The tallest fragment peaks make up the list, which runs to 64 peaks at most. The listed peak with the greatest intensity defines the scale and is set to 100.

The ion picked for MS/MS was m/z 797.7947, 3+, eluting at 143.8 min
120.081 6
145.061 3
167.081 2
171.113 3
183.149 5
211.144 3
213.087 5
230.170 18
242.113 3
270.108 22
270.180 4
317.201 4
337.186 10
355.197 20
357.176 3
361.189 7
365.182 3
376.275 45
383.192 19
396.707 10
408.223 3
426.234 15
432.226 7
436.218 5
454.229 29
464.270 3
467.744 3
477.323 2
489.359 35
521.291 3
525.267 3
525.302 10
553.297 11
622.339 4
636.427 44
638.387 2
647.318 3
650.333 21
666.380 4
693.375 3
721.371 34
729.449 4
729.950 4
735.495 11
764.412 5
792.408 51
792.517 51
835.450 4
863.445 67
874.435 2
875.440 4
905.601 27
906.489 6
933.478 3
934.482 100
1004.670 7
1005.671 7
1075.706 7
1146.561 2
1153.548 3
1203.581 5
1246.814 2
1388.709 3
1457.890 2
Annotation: 120.081 (imm(F)); 171.113 (internal GL); 213.087 (internal PD); 230.170 (cleaved tag); 270.108 (internal PDG); 270.180 (internal VLG); 317.201 (b1); 357.176 (internal DGLA); 376.275 (y1); 383.192 (internal PDGL); 454.229 (internal PDGLA); 464.270 (b2); 489.359 (y2); 521.291 (b3); 553.297 (internal PDGLAV); 622.339 (a4); 636.427 (y3); 650.333 (b4); 693.375 (a5); 721.371 (b5); 729.449 (y12(2+)); 729.950 (y12(2+) 13C); 735.495 (y4); 764.412 (a6); 792.408 (b6); 792.517 (y5); 835.450 (a7); 863.445 (b7); 905.601 (y6); 906.489 (a8); 934.482 (b8); 1004.670 (y7); 1005.671 (y7 13C); 1075.706 (y8); 1146.561 (b10); 1203.581 (b11); 1457.890 (y12)
Proposed sequence: (tmt)-SFGEAAAAPDGLAVLGVFLK(tmt) 99%
Chemical formula: C106[13C]8H181N23[15N]2O30; Theoretical neutral mass: 2390.3615 Da; Precursor mass error: +0.3 ppm; Matched intensity: 83%; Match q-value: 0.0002; Source protein: Carbonic anhydrase (CAH1, Q9V396); Residues: 131-150

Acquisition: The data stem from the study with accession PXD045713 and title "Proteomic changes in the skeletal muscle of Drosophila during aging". The sample analysed here came from Drosophila melanogaster. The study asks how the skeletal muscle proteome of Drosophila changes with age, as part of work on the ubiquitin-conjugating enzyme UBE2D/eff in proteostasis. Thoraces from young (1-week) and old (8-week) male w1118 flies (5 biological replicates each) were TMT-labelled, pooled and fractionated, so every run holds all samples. Experimental condition: run type: fraction series; strain: w1118; material: thorax (skeletal muscle), male; mixed conditions: age 1 week and 8 weeks; fraction: 9. The proteins had been digested by trypsin. Instrument used: Orbitrap Fusion. Fragmentation used: HCD.